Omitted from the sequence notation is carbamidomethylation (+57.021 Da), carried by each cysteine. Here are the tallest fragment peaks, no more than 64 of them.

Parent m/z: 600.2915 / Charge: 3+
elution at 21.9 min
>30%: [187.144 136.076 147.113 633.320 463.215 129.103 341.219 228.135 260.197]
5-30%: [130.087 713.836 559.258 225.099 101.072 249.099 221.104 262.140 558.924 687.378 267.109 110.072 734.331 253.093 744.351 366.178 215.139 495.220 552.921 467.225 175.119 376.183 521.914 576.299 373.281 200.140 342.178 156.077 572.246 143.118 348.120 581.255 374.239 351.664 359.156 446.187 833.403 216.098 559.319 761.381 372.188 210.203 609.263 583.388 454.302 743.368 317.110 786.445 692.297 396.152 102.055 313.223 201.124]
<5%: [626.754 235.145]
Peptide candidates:
1) TIN(deam)HLENTNQGLSNDK: 0.85
2) TINHLEN(deam)TNQGLSNDK: 0.05
Elemental formula: C73H119N23O30
Theoretical neutral mass: 1797.8493 Da
Protein: Major antigen-like (LOC116302485, A0A6P8ILG1)
Location: 2460-2475
Measured neutral mass: 1797.853 Da
Order not fixed by the main ion series: T1-I2, N3-H4, L5-N9
Peak assignments under the best match: {"Q immonium": 101.072, "E immonium": 102.055, "H immonium": 110.072, "y1-18": 129.103, "y1-17": 130.087, "y1": 147.113, "a2": 187.144, "b2": 215.139, "y2": 262.140, "SND internal": 317.110, "y3-17": 359.156, "IN(deam)H internal": 366.178, "y7-18^2+": 372.188, "y3": 376.183, "y4-17": 446.187, "y4": 463.215, "b4": 467.225, "N(deam)HLE internal": 495.220, "y5": 576.299, "y6": 633.320, "y7-18": 743.368, "y7-17": 744.351, "y7": 761.381}

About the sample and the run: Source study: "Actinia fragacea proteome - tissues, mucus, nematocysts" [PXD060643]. Material from Actinia fragacea was analysed. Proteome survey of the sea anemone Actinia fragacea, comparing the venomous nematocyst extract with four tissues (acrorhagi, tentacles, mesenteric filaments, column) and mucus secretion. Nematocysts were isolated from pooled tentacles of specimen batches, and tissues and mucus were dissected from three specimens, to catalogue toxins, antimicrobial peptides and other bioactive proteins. Experimental condition: extract: SDT buffer protein extract, trypsin digest. Peptides were generated by digestion with trypsin. Instrument used: Q Exactive HF. Fragmentation used: HCD.